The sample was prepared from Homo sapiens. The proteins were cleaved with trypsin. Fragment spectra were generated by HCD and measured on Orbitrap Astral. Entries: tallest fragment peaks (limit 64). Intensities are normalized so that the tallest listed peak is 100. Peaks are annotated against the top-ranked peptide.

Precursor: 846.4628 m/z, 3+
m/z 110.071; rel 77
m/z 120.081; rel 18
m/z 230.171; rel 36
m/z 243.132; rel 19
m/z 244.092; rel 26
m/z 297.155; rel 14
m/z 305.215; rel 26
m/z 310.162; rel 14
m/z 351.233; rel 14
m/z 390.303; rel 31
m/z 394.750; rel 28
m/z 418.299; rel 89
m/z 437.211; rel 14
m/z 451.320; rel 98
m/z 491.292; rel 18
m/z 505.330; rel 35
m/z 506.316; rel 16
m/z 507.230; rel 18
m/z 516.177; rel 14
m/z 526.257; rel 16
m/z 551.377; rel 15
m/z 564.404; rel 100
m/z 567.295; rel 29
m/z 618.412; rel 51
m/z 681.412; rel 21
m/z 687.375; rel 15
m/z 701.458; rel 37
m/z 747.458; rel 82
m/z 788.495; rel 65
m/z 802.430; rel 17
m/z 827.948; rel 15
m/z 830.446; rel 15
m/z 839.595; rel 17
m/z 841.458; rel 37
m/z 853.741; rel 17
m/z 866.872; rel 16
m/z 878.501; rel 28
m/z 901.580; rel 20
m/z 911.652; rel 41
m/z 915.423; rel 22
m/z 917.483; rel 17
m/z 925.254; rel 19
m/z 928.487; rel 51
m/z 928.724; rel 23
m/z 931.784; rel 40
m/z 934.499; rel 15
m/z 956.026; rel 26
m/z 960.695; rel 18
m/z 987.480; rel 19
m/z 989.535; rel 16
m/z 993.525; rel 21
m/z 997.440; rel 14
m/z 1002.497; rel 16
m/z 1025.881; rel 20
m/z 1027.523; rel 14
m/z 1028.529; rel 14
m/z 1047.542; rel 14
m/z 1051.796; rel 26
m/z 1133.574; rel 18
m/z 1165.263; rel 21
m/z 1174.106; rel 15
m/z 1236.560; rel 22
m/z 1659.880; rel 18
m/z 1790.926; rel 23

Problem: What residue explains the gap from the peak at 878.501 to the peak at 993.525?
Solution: The spacing of 115.024 matches asparagine (N) with deamidation, whose residue mass is 115.027.

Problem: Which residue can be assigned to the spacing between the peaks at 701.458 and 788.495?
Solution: A difference of 87.037 is observed; it matches serine (S), residue mass 87.032.

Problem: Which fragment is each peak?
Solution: immonium H 110.071; int. IE 243.132; int. DQ 244.092; whole tag 305.215; y3++ 351.233; a1 390.303; y4++ 394.750; b1 418.299; y1 451.320; b2 505.330; y6-H2O++ 506.316; y2 564.404; b3 618.412; y3 701.458; b4 747.458; y4 788.495; y12++ 830.446; b5 878.501; y5 901.580; b15++ 987.480; b6 993.525; b8-H2O 1133.574; y12 1659.880; y13 1790.926

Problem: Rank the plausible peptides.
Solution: [TMTpro]-ISIEMN[Deamidated]GTLEDQLSHLK[TMTpro]
Probability correct: 99%